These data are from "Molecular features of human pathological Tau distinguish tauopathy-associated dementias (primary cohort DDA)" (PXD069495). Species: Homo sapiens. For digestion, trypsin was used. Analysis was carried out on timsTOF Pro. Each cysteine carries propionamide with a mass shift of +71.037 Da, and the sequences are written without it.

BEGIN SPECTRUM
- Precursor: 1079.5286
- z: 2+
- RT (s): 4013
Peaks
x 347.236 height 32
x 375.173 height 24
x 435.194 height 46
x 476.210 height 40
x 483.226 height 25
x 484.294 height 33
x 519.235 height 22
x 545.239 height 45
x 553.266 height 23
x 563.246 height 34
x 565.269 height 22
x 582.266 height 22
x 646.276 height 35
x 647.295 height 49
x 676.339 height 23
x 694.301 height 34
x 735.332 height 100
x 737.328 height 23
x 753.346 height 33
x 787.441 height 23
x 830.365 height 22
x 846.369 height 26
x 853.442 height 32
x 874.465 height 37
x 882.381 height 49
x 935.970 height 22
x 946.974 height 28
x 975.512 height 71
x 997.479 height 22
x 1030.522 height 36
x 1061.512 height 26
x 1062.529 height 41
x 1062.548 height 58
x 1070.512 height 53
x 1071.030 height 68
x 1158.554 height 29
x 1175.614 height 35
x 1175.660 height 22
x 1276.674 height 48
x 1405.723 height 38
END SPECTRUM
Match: TSTYGATAETLSTSTTTHVTK 0.99
Modifications: none
Monoisotopic mass: 2157.0437 Da
Intensity explained: 56%
Bond coverage: 10 of 20
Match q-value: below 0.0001
Taxon: Homo sapiens
Cleavage: one end was not made by the enzyme
Residues whose order the peaks leave open: T1-Y4, G5-A8, V19-K21
Fragment assignments: 347.236 is y3, 484.294 is y4, 787.441 is y7, 874.465 is y8, 975.512 is y9, 1062.548 is y10, 1175.614 is y11, 1276.674 is y12, 1405.723 is y13, 853.442 is y17++, 753.346 is b8, 882.381 is b9, 435.194 is b4-H2O, 563.246 is b6-H2O, 735.332 is b8-H2O, 997.479 is b20-H2O++, 1070.512 is prec-H2O++, 1071.030 is prec-NH3++